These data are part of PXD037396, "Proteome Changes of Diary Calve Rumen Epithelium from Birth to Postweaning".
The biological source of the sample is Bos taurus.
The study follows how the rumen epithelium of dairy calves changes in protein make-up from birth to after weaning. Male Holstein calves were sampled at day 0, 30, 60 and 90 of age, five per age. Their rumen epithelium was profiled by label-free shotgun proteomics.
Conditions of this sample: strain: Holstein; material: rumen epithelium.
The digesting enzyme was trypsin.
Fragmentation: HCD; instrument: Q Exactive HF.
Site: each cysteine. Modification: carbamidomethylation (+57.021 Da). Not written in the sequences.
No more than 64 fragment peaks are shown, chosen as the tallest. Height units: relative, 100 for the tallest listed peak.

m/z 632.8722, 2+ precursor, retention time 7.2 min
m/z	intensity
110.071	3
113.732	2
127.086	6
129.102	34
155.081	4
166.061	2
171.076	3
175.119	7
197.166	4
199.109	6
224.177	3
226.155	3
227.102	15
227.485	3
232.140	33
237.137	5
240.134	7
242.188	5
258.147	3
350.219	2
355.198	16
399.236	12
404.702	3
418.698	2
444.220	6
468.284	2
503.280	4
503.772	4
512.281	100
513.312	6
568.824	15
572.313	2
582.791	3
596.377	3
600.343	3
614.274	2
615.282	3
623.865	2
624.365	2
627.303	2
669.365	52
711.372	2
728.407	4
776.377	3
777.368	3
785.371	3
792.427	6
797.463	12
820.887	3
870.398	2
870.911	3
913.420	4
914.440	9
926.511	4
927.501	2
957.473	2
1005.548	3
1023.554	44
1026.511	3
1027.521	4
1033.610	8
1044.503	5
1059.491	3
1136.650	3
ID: KLPEKPKPN[Deamidated]GR (prob. 0.98)
Formula: C56H97N17O16; Calculated monoisotopic mass: 1263.7299 Da; Share of listed intensity explained: 71%; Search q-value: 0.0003; Protein match: Metadherin (MTDH, A0A3Q1MQI0); Protein positions: 122-132; Protein's organism: Bos taurus; Stretches of unproven order: P8-N9
Marked peaks:
110.071	3	unassigned
113.732	2	unassigned
127.086	6	unassigned
129.102	34	unassigned
155.081	4	unassigned
166.061	2	unassigned
171.076	3	unassigned
175.119	7	y(1)
197.166	4	unassigned
199.109	6	int PE-CO
224.177	3	b(2)-H2O
226.155	3	int KP
227.102	15	int PE
227.485	3	unassigned
232.140	33	y(2)
237.137	5	unassigned
240.134	7	int EK-H2O
242.188	5	b(2)
258.147	3	int EK
350.219	2	unassigned
355.198	16	int PEK
399.236	12	y(7)++
404.702	3	unassigned
418.698	2	unassigned
444.220	6	y(4)
468.284	2	b(4)
503.280	4	y(9)-H2O++
503.772	4	y(9)-NH3++
512.281	100	y(9)++
513.312	6	unassigned
568.824	15	y(10)++
572.313	2	y(5)
582.791	3	unassigned
596.377	3	b(5)
600.343	3	unassigned
614.274	2	unassigned
615.282	3	unassigned
623.865	2	precursor-H2O++
624.365	2	precursor-NH3++
627.303	2	unassigned
669.365	52	y(6)
711.372	2	unassigned
728.407	4	unassigned
776.377	3	unassigned
777.368	3	unassigned
785.371	3	unassigned
792.427	6	unassigned
797.463	12	y(7)
820.887	3	unassigned
870.398	2	unassigned
870.911	3	unassigned
913.420	4	unassigned
914.440	9	unassigned
926.511	4	y(8)
927.501	2	unassigned
957.473	2	unassigned
1005.548	3	y(9)-H2O
1023.554	44	y(9)
1026.511	3	unassigned
1027.521	4	unassigned
1033.610	8	b(9)
1044.503	5	unassigned
1059.491	3	unassigned
1136.650	3	y(10)